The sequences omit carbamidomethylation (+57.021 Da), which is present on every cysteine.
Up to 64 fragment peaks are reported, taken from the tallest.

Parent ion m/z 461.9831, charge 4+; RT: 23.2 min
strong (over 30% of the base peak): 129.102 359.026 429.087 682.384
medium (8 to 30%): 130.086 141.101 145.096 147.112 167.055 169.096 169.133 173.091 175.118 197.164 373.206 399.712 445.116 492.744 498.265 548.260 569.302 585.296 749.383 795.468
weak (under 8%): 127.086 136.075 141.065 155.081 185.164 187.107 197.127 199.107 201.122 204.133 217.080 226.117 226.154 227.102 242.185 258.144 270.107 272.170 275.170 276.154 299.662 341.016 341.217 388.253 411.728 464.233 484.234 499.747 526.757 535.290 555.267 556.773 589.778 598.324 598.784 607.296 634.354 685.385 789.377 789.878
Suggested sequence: APVSTTEHVHSTPQPEK - highly likely, 90%
Modifications: none
Bonds covered: 6 of 16
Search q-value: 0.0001
Organism: Sparus aurata
Residues whose order the peaks leave open: A1-P2, S4-T12, P13-Q14
Labelled peaks: y1-H2O at 129.102, y3 at 373.206, y1 at 147.112, a2 at 141.101, y1-NH3 at 130.086, b2 at 169.096, y3++ at 187.107, y14++ 13C at 789.878, y14++ at 789.377, y5++ at 299.662, y2-H2O at 258.144, y2 at 276.154, y4-NH3 at 484.234
Probably mixed in: ATDVM(+15.99)IAGK, 2+, precursor 461.24. Ions: b2 at 173.091, y2 at 204.133, y3 at 275.170, y4 at 388.253, y5 at 535.290, y6 at 634.354, y7 at 749.383

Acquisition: This one is from Sparus aurata. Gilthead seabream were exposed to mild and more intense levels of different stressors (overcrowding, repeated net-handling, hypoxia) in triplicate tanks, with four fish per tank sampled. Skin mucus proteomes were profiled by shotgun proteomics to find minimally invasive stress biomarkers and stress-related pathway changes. Sample details: material: skin mucus; treatment: hypoxia. Protease: trypsin. The instrument used was Q Exactive.